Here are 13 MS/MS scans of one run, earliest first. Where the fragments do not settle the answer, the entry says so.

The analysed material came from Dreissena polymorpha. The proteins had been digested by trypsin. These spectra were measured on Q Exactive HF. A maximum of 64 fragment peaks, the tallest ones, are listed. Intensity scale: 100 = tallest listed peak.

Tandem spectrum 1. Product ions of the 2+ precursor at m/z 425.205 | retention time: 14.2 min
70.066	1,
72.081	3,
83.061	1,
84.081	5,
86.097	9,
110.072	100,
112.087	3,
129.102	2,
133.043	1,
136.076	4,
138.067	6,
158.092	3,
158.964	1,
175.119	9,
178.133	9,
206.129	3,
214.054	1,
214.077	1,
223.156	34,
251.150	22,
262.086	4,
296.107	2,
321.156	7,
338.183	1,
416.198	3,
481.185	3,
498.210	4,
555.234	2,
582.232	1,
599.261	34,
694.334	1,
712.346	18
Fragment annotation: none
Call: unassigned
Measured neutral mass: 848.395 Da

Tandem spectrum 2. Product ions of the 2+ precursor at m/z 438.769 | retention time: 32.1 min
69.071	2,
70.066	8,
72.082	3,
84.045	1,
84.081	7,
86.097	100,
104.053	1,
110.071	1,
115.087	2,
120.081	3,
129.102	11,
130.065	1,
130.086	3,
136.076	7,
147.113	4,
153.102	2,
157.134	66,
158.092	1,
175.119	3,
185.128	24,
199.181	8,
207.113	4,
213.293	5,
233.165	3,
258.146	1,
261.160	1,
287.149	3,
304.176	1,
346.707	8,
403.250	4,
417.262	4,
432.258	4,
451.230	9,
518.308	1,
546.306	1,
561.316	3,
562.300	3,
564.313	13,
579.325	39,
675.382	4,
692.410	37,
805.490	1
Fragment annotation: {"147.113": "y1", "432.258": "y3", "579.325": "y4", "692.410": "y5", "346.707": "y5^2", "805.490": "y6", "403.250": "y6^2", "185.128": "b2", "129.102": "y1-H2O", "130.086": "y1-NH3", "258.146": "y2-H2O", "561.316": "y4-H2O", "562.300": "y4-NH3", "675.382": "y5-NH3", "157.134": "a2", "233.165": "internal IF-CO", "261.160": "internal IF", "304.176": "internal FR", "417.262": "internal IFR", "546.306": "internal IFRE", "84.045": "imm(E-H2O)", "84.081": "imm(K-NH3)", "86.097": "imm(L/I)", "120.081": "imm(F)"}
Call: ALIFREK
Confidence: 85%
Lower-ranked matches: -
Share of listed intensity explained: 81%
Measured neutral mass: 875.523 Da

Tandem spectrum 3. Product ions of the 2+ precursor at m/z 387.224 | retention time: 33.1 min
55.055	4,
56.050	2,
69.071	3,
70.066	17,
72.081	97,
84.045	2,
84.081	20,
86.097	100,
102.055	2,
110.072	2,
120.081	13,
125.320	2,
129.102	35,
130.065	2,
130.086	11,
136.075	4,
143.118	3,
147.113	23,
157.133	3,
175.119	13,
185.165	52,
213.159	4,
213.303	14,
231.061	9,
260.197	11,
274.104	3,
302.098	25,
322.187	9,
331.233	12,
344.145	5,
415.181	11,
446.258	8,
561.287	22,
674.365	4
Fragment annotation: {"147.113": "y1", "260.197": "y2", "331.233": "y3", "446.258": "y4", "561.287": "y5", "674.365": "y6", "213.159": "b2", "129.102": "y1-H2O", "130.086": "y1-NH3", "185.165": "a2", "231.061": "internal DD", "302.098": "internal DDA", "344.145": "internal IDD", "415.181": "internal IDDA", "72.081": "imm(V)", "84.081": "imm(K-NH3)", "86.097": "imm(L/I)"}
Call: VIDDALK
Confidence: 95%
Lower-ranked matches: -
Share of listed intensity explained: 82%
Measured neutral mass: 772.433 Da

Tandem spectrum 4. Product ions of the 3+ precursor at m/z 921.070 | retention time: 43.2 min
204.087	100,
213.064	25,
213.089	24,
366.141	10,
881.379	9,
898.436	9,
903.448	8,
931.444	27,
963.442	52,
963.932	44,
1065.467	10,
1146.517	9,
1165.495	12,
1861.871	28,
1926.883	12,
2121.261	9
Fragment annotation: none
Call: no reliable match
Measured neutral mass: 2760.188 Da

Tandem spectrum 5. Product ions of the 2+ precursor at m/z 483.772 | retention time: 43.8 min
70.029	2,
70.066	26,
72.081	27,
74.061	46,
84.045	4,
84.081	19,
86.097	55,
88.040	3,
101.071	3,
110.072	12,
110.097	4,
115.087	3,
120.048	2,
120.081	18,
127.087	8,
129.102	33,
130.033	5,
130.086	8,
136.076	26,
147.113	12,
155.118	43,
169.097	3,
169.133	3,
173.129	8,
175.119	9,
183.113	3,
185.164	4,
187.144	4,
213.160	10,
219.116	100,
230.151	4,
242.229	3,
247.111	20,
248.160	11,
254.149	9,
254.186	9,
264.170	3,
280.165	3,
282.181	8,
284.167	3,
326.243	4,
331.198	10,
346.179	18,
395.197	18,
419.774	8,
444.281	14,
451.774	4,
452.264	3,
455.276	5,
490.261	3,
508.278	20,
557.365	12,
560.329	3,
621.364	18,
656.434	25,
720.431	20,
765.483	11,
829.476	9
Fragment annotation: {"147.113": "y1", "248.160": "y2", "395.197": "y3", "508.278": "y4", "621.364": "y5", "346.179": "b3", "129.102": "y1-H2O", "130.086": "y1-NH3", "230.151": "y2-H2O", "331.198": "y3-CH4SO", "444.281": "y4-CH4SO", "557.365": "y5-CH4SO", "451.774": "precursor-CH4SO^2", "74.061": "imm(T)", "84.081": "imm(K-NH3)", "86.097": "imm(L/I)"}
Call: MLTILM[Oxidation]TK
Confidence: 85%
Lower-ranked matches: -
Share of listed intensity explained: 39%
Measured neutral mass: 965.529 Da

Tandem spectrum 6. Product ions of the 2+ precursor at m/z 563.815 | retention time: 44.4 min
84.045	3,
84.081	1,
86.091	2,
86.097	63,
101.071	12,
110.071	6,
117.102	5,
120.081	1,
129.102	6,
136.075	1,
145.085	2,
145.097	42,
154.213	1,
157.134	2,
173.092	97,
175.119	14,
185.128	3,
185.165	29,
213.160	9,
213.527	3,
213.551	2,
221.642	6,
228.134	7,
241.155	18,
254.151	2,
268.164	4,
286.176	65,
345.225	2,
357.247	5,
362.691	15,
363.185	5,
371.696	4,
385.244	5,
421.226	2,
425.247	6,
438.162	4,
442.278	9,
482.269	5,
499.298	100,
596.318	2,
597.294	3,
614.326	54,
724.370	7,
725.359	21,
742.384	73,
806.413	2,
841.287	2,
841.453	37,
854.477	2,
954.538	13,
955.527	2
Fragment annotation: none
Call: unidentified
Measured neutral mass: 1125.615 Da

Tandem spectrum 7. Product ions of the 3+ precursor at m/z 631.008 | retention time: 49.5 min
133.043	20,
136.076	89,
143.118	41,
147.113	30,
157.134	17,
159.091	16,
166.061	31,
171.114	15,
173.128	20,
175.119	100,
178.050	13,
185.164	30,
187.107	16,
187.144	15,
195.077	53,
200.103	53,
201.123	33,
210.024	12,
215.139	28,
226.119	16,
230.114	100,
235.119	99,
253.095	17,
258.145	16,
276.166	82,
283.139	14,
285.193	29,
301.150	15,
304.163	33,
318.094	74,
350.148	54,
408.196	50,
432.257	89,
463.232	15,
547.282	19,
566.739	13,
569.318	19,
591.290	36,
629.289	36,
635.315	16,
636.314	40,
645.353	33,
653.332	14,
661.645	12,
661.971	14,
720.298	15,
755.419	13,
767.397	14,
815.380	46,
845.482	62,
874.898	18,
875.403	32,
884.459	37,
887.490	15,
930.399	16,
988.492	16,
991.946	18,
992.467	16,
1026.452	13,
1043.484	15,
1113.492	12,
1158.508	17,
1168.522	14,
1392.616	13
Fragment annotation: none
Call: none found
Measured neutral mass: 1890.002 Da

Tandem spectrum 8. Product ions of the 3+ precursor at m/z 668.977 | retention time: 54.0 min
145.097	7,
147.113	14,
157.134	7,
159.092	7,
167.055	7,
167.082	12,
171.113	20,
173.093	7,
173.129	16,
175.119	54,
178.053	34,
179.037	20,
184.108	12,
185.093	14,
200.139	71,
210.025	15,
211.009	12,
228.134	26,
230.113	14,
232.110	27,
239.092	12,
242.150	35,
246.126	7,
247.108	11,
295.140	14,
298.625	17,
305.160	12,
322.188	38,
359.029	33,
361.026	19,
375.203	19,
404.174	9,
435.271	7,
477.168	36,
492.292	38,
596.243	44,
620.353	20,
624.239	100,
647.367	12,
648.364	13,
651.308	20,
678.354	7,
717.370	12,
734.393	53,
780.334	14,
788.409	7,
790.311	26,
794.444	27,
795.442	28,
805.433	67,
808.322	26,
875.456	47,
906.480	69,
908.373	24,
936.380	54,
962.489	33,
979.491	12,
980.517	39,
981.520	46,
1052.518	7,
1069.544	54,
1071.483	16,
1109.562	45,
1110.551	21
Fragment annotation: none
Call: none found
Measured neutral mass: 2003.909 Da

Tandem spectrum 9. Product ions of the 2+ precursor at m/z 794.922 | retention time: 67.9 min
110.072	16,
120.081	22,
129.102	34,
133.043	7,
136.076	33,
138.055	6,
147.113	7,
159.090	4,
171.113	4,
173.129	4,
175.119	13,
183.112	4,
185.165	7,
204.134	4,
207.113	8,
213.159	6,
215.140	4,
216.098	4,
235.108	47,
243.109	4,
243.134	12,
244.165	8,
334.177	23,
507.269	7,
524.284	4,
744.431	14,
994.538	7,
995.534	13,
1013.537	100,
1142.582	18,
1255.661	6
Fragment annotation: {"175.119": "y1", "744.431": "y7", "1013.537": "y10", "507.269": "y10^2", "1142.582": "y11", "1255.661": "y12", "235.108": "b2", "334.177": "b3", "995.534": "y10-H2O", "207.113": "a2", "171.113": "internal AV", "185.165": "internal VL-CO", "213.159": "internal VL", "215.140": "internal LE-CO", "243.134": "internal LE", "136.076": "imm(Y)"}
Call: YAVLEPGDNLVGSVR
Confidence: 90%
Lower-ranked matches: -
Share of listed intensity explained: 70%
Measured neutral mass: 1587.829 Da

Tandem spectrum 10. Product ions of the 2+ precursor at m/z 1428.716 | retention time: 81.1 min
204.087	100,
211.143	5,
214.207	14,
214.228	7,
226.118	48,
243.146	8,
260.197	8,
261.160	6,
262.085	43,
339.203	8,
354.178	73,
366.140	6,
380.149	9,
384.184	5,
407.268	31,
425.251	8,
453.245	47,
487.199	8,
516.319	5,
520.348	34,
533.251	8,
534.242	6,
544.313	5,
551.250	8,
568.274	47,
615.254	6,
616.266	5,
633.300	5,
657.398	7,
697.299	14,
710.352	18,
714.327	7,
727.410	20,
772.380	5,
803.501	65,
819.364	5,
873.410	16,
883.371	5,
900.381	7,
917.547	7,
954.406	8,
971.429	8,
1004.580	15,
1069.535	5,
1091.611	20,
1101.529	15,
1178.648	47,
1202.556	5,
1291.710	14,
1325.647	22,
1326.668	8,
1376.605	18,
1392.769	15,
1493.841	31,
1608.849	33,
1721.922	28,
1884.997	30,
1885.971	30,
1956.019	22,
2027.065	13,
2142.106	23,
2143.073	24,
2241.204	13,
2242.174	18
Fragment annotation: none
Call: unidentified
Measured neutral mass: 2855.417 Da

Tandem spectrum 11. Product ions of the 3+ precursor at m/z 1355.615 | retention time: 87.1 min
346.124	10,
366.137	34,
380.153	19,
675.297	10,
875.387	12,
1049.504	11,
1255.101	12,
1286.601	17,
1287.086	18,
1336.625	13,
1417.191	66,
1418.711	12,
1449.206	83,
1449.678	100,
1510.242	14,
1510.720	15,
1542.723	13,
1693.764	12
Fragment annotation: none
Call: unknown
Measured neutral mass: 4063.823 Da

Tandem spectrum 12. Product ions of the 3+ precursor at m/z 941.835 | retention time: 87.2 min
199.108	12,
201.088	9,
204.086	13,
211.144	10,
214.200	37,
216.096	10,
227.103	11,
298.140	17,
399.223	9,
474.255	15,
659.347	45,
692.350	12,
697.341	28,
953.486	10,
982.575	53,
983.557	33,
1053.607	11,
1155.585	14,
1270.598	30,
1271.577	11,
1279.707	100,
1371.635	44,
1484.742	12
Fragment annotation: none
Call: not identified
Measured neutral mass: 2822.483 Da

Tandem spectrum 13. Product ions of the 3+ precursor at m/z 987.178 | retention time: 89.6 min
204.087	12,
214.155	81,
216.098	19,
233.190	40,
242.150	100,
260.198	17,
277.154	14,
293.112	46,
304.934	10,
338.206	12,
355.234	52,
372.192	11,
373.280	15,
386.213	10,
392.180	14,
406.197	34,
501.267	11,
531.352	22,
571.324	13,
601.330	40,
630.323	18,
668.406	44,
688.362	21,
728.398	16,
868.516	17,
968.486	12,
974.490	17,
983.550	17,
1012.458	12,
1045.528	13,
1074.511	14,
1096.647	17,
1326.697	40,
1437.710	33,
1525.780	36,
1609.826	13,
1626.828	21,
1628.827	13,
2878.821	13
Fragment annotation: none
Call: unknown
Measured neutral mass: 2958.512 Da